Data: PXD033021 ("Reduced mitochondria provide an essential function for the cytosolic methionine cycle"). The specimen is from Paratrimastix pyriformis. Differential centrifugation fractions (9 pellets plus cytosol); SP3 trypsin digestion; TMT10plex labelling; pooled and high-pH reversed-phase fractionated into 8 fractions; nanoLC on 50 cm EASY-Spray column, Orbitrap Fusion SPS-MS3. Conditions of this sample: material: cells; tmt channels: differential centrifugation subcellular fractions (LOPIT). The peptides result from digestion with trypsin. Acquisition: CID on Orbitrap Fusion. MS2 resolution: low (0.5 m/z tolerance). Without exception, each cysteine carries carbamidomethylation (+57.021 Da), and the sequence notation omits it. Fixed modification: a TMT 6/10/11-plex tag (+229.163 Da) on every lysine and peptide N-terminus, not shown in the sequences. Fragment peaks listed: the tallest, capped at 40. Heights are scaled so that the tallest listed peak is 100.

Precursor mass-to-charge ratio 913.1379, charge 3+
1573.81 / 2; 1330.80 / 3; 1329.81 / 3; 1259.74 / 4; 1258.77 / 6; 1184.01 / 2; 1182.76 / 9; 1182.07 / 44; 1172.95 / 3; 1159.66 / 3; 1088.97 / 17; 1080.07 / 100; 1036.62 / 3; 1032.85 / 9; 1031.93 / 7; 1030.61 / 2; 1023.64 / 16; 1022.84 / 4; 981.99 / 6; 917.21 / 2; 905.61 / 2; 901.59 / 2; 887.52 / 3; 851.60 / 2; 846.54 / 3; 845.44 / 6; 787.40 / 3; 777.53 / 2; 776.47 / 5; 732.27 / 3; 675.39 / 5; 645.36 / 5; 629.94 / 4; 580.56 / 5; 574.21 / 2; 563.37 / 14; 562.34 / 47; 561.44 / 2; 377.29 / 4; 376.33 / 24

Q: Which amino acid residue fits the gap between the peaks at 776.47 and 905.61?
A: Difference 129.14, in line with glutamate (E) (residue mass 129.04).

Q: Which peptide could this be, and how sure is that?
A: ACLASLGQEVADEQMETLWK
Reliability: secure

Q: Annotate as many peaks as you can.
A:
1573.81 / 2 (b13); 1330.80 / 3 (b11 13C); 1329.81 / 3 (b11); 1259.74 / 4 (b10 13C); 1258.77 / 6 (b10); 1184.01 / 2 (?); 1182.76 / 9 (?); 1182.07 / 44 (b19++); 1172.95 / 3 (?); 1159.66 / 3 (b9); 1088.97 / 17 (b18++); 1080.07 / 100 (?); 1036.62 / 3 (y6); 1032.85 / 9 (?); 1031.93 / 7 (b17++); 1030.61 / 2 (b8); 1023.64 / 16 (?); 1022.84 / 4 (?); 981.99 / 6 (?); 917.21 / 2 (?); 905.61 / 2 (y5); 901.59 / 2 (?); 887.52 / 3 (y5-H2O); 851.60 / 2 (b14++); 846.54 / 3 (b6 13C); 845.44 / 6 (b6); 787.40 / 3 (b13++); 777.53 / 2 (y4 13C); 776.47 / 5 (y4); 732.27 / 3 (b5); 675.39 / 5 (y3); 645.36 / 5 (b4); 629.94 / 4 (b10++); 580.56 / 5 (?); 574.21 / 2 (b3); 563.37 / 14 (y2 13C); 562.34 / 47 (y2); 561.44 / 2 (?); 377.29 / 4 (y1 13C); 376.33 / 24 (y1)